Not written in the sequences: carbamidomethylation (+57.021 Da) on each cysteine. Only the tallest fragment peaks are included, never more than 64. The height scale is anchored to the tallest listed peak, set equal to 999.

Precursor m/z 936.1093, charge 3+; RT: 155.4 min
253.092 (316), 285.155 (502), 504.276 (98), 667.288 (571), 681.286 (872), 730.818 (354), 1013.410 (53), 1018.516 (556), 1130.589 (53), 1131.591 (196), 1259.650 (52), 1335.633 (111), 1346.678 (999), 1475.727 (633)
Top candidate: HDVQCMIEGPGHVPMQLIKENMDK
How sure: 60%
Alternative assignments: nothing close
Measured neutral mass: 2805.306 Da
Peaks accounted for:
1346.678: y11+
1018.516: y18++
253.092: b2+ +HD
1013.410: b8+
681.286: b12++
730.818: b13++ +V
Further peaks fit a co-eluting peptide: GNLLSEQIQDSALTQAGK, charge 2, m/z 936.99; its peaks: b3+ 285.155, y5+ 504.276, y11+ 1131.591, y12+ 1259.650, y14+ 1475.727

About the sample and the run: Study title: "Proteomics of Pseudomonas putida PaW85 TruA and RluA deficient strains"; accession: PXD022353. The sample was taken from Pseudomonas putida KT2440. Proteins were cut into peptides with trypsin. Instrument | LTQ Orbitrap XL.